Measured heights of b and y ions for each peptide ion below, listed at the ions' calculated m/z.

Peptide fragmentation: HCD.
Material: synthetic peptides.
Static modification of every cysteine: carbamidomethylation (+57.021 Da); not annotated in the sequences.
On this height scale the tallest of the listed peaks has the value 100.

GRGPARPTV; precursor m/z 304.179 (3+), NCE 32
{118.086, 33} [y(1)]
{214.130, 42} [b(2)]
{219.134, 10} [y(2)]
{271.151, 76} [b(3)]
{298.175, 100} [b(6)(2+)]
{316.187, 9} [y(3)]
{346.701, 19} [b(7)(2+)]
{397.225, 11} [b(8)(2+)]
{439.241, 37} [b(5)]
{472.288, 13} [y(4)]
{543.325, 21} [y(5)]

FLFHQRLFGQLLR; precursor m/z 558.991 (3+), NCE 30
{175.119, 13} [y(1)]
{261.160, 14} [b(2)]
{288.203, 3} [y(2)]
{415.227, 6} [b(6)(2+)]
{471.769, 2} [b(7)(2+)]
{501.814, 5} [y(8)(2+)]
{545.287, 3} [b(4)]
{565.843, 29} [y(9)(2+)]
{573.814, 2} [b(9)(2+)]
{586.367, 8} [y(5)]
{634.373, 48} [y(10)(2+)]
{694.385, 4} [b(11)(2+)]
{707.907, 100} [y(11)(2+)]
{733.436, 5} [y(6)]
{764.449, 17} [y(12)(2+)]
{846.520, 3} [y(7)]
{1387.763, 2} [b(11)]

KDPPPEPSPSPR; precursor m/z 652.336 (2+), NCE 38
{175.119, 3} [y(1)]
{244.129, 5} [b(2)]
{272.172, 2} [y(2)]
{320.674, 4} [y(6)(2+)]
{341.182, 5} [b(3)]
{433.722, 11} [y(8)(2+)]
{438.235, 1} [b(4)]
{456.257, 4} [y(4)]
{482.248, 100} [y(9)(2+)]
{530.775, 39} [y(10)(2+)]
{543.289, 2} [y(5)]
{640.341, 43} [y(6)]
{769.384, 6} [y(7)]
{866.437, 48} [y(8)]
{963.489, 29} [y(9)]
{1060.542, 23} [y(10)]

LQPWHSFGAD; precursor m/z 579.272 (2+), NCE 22
{134.045, 1} [y(1)]
{205.082, 1} [y(2)]
{242.150, 73} [b(2)]
{458.701, 30} [y(8)(2+)]
{512.754, 5} [b(9)(2+)]
{522.730, 2} [y(9)(2+)]
{633.263, 2} [y(6)]
{896.441, 2} [b(7)]
{916.395, 100} [y(8)]

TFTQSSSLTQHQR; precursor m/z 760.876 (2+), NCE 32
{175.119, 12} [y(1)]
{249.123, 43} [b(2)]
{303.178, 16} [y(2)]
{350.171, 12} [b(3)]
{440.236, 24} [y(3)]
{478.749, 2} [y(8)(2+)]
{522.265, 9} [y(9)(2+)]
{568.295, 19} [y(4)]
{586.294, 8} [y(10)(2+)]
{636.818, 42} [y(11)(2+)]
{669.343, 38} [y(5)]
{710.352, 7} [y(12)(2+)]
{782.427, 24} [y(6)]
{852.410, 2} [b(8)]
{869.459, 37} [y(7)]
{956.491, 57} [y(8)]
{1043.523, 100} [y(9)]
{1171.581, 36} [y(10)]
{1272.629, 42} [y(11)]
{1346.634, 2} [b(12)]

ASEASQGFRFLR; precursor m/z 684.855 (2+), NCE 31
{159.076, 17} [b(2)]
{175.119, 82} [y(1)]
{288.119, 33} [b(3)]
{288.203, 8} [y(2)]
{359.156, 15} [b(4)]
{398.235, 5} [y(6)(2+)]
{435.271, 18} [y(3)]
{446.188, 6} [b(5)]
{462.264, 7} [y(7)(2+)]
{467.723, 3} [b(9)(2+)]
{505.780, 7} [y(8)(2+)]
{541.299, 100} [y(9)(2+)]
{574.247, 3} [b(6)]
{597.799, 3} [b(11)(2+)]
{605.820, 12} [y(10)(2+)]
{631.268, 1} [b(7)]
{649.336, 13} [y(11)(2+)]
{738.441, 2} [y(5)]
{795.462, 5} [y(6)]
{923.521, 3} [y(7)]
{934.438, 11} [b(9)]
{1010.553, 4} [y(8)]
{1081.506, 7} [b(10)]
{1194.590, 39} [b(11)]

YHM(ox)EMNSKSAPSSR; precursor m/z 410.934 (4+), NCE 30
{175.119, 37} [y(1)]
{223.622, 60} [y(4)(2+)]
{262.151, 32} [y(2)]
{289.107, 6} [b(4)(2+)]
{301.130, 60} [b(2)]
{349.183, 100} [y(3)]
{366.704, 5} [y(7)(2+)]
{410.220, 7} [y(8)(2+)]
{446.236, 76} [y(4)]
{448.165, 24} [b(3)]
{467.241, 23} [y(9)(2+)]
{517.273, 16} [y(5)]
{562.729, 14} [b(9)(2+)]
{577.208, 58} [b(4)]
{604.305, 73} [y(6)]
{708.248, 6} [b(5)]
{822.291, 4} [b(6)]
{909.323, 5} [b(7)]

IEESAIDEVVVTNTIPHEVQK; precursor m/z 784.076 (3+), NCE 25
{147.113, 7} [y(1)]
{243.134, 80} [b(2)]
{275.171, 3} [y(2)]
{369.201, 7} [y(6)(2+)]
{372.177, 15} [b(3)]
{374.240, 4} [y(3)]
{459.209, 7} [b(4)]
{530.246, 14} [b(5)]
{583.812, 9} [y(10)(2+)]
{633.346, 8} [y(11)(2+)]
{643.330, 8} [b(6)]
{682.880, 9} [y(12)(2+)]
{732.414, 10} [y(13)(2+)]
{737.394, 66} [y(6)]
{796.936, 9} [y(14)(2+)]
{850.478, 8} [y(7)]
{854.449, 45} [y(15)(2+)]
{910.991, 54} [y(16)(2+)]
{946.510, 27} [y(17)(2+)]
{951.526, 7} [y(8)]
{990.026, 48} [y(18)(2+)]
{1054.547, 100} [y(19)(2+)]
{1065.569, 11} [y(9)]
{1119.068, 23} [y(20)(2+)]
{1166.616, 20} [y(10)]
{1265.685, 15} [y(11)]
{1364.753, 7} [y(12)]